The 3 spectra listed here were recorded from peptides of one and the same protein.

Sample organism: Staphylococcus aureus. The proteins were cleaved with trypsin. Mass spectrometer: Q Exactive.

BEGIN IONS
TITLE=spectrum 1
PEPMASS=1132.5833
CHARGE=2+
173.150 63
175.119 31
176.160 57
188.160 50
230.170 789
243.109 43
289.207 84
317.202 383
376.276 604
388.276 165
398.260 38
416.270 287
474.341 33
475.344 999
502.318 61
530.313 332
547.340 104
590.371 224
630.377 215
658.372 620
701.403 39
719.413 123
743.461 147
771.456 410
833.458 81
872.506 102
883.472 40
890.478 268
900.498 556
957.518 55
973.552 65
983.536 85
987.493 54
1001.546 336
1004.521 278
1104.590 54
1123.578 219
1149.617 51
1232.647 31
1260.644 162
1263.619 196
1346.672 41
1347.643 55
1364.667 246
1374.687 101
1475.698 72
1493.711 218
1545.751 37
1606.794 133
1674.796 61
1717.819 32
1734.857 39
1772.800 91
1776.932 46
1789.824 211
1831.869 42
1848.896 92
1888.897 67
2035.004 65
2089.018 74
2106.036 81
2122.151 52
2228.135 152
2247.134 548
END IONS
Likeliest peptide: [TMT6plex]-SVNQLETMQNGNEDVK[TMT6plex]
Assignment confidence: confident
Peak assignments: {"y2": 475.344, "tag ion": 230.170, "b4": 658.372, "y1": 376.276, "b6": 900.498, "b5": 771.456, "b1": 317.202, "b7": 1001.546, "b3": 530.313, "b2": 416.270, "y7": 1004.521, "y6": 890.478, "y10": 1364.667, "y3": 590.371, "precursor-H2O++": 1123.578, "y11": 1493.711, "a4": 630.377, "b14": 1789.824, "y9": 1263.619, "a2": 388.276, "b9": 1260.644, "a5": 743.461, "y12": 1606.794, "y4": 719.413, "a6": 872.506, "b10": 1374.687, "y14": 1848.896, "b14-NH3": 1772.800, "b7-H2O": 983.536, "a1": 289.207, "y5": 833.458, "y11-H2O": 1475.698, "b15": 1888.897, "a7": 973.552, "b13": 1674.796, "a3": 502.318, "y10-NH3": 1347.643, "y7-NH3": 987.493, "NQ internal": 243.109, "y14-NH3": 1831.869, "b6-NH3": 883.472, "y4-H2O": 701.403, "y13": 1734.857, "b2-H2O": 398.260, "b12": 1545.751, "y13-NH3": 1717.819, "a9": 1232.647}

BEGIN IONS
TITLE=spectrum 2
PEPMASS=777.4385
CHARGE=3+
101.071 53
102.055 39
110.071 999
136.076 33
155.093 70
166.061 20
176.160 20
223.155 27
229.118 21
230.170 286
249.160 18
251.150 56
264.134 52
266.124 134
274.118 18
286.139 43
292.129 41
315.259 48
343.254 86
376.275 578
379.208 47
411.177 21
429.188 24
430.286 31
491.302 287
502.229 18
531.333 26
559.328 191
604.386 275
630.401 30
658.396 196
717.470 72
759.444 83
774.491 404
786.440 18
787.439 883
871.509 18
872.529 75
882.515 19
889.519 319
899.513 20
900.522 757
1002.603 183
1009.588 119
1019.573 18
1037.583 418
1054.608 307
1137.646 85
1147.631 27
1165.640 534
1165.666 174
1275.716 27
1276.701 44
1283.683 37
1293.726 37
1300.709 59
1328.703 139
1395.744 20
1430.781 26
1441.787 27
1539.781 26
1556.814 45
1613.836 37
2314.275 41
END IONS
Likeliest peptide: [TMT6plex]-ISEVELHQYIDGLIDK[TMT6plex]
Assignment confidence: confident
Peak assignments: {"H immonium": 110.071, "b5": 787.439, "b6": 900.522, "y1": 376.275, "b8": 1165.640, "b7": 1037.583, "y5": 774.491, "y6": 889.519, "y2": 491.302, "tag ion": 230.170, "y3": 604.386, "b4": 658.396, "b3": 559.328, "y7": 1002.603, "y8": 1165.666, "b9": 1328.703, "HQ internal": 266.124, "a7": 1009.588, "b1": 343.254, "a8": 1137.646, "a5": 759.444, "a6": 872.529, "y4": 717.470, "a9": 1300.709, "LH internal": 251.150, "Q immonium": 101.071, "QY-CO internal": 264.134, "a1": 315.259, "LHQ internal": 379.208, "b11": 1556.814, "y9-NH3": 1276.701, "IDG internal": 286.139, "QY internal": 292.129, "E immonium": 102.055, "y9": 1293.726, "b12": 1613.836, "Y immonium": 136.076, "b2": 430.286, "a4": 630.401, "LH-CO internal": 223.155, "b8-H2O": 1147.631, "y9-H2O": 1275.716, "b10": 1441.787, "a3": 531.333, "y10": 1430.781, "b11-NH3": 1539.781, "HQY internal": 429.188, "EV internal": 229.118, "b6-H2O": 882.515, "b7-H2O": 1019.573, "y6-H2O": 871.509}

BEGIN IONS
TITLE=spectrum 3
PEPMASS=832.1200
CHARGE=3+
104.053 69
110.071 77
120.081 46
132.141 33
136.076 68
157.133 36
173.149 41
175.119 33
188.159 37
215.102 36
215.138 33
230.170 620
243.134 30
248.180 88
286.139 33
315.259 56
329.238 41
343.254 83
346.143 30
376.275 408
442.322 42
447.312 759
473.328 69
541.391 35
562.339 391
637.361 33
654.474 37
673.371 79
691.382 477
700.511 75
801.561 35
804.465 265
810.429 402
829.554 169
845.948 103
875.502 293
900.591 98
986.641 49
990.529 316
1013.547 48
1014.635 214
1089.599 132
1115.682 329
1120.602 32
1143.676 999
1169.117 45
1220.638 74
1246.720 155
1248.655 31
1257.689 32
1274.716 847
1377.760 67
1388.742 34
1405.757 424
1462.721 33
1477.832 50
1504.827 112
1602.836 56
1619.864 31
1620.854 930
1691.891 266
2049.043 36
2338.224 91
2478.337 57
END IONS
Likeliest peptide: [TMT6plex]-IK[TMT6plex]EANEMMVDALEDAK[TMT6plex]
Assignment confidence: confident
Peak assignments: {"b6": 1143.676, "b7": 1274.716, "y2": 447.312, "tag ion": 230.170, "y4": 691.382, "b8": 1405.757, "y1": 376.275, "b10++": 810.429, "y3": 562.339, "a6": 1115.682, "y7": 990.529, "y6": 875.502, "y5": 804.465, "b5": 1014.635, "b3": 829.554, "a7": 1246.720, "y8": 1089.599, "b9": 1504.827, "b11++": 845.948, "b4": 900.591, "b1": 343.254, "y4-H2O": 673.371, "b2": 700.511, "y9": 1220.638, "M immonium": 104.053, "a8": 1377.760, "b10-NH3": 1602.836, "a1": 315.259, "a5": 986.641, "VD internal": 215.102, "a3": 801.561, "b8-NH3": 1388.742, "LE-CO internal": 215.138, "y11-H2O": 1462.721, "VDA internal": 286.139, "b7-NH3": 1257.689, "b10": 1619.864, "MVD internal": 346.143, "LE internal": 243.134}

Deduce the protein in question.
ATP-dependent helicase/nuclease subunit A (addA, Q99VC3).

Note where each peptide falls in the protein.
IKEANEMMVDALEDAK (289-304), SVNQLETMQNGNEDVK (962-977), ISEVELHQYIDGLIDK (1066-1081).

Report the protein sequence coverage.
Together they cover 48 out of 1217 residues (4%).